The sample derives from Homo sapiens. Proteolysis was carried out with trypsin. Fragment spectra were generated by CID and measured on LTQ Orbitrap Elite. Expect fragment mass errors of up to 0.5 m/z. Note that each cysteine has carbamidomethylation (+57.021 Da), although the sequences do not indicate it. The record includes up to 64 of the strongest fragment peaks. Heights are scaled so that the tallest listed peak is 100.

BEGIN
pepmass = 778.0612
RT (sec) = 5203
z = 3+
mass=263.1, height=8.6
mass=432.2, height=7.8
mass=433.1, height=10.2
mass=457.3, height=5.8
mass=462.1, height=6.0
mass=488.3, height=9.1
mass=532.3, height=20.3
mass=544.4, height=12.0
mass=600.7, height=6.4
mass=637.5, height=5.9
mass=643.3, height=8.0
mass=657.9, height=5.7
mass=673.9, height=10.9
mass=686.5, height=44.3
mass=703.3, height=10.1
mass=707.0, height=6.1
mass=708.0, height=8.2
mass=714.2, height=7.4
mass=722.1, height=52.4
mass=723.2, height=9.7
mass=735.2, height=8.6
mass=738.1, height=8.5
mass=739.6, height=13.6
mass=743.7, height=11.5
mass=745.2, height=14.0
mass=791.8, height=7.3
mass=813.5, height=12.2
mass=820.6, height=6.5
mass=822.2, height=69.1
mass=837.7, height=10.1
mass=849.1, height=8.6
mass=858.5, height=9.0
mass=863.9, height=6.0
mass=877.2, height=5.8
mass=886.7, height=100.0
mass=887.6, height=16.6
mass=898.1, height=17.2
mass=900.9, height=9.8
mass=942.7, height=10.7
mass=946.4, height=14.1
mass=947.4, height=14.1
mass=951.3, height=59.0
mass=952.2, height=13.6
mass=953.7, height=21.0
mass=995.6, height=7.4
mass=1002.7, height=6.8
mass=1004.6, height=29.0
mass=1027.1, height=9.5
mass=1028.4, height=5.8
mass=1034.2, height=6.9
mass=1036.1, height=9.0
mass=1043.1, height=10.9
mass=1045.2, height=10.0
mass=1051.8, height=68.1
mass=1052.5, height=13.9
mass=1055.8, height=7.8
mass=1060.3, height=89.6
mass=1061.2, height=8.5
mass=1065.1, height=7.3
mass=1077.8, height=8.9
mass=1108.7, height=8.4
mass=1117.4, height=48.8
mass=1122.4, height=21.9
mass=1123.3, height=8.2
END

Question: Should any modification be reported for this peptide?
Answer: Yes; dioxidation on W3.

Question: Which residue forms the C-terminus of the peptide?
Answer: K = lysine.

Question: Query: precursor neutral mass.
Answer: It comes to 2331.162 Da, via (m/z − 1.00728) × 3.

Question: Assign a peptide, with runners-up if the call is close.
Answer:
1. VNW[Dioxidation]EEEAASGLLTSLKDNVPK - 0.90

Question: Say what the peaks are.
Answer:
- 457.3: y4
- 813.5: y7
- 643.3: y12^2
- 686.5: y13^2
- 722.1: y14^2
- 822.2: y16^2
- 886.7: y17^2
- 951.3: y18^2
- 1060.3: y19^2
- 1117.4: y20^2
- 745.2: y20^3
- 432.2: b3
- 995.6: b18^2
- 1045.2: b19^2
- 600.7: b11-H2O^2
- 708.0: b13-H2O^2
- 1036.1: b19-H2O^2
- 544.4: b10-H2O^2 or b4-NH3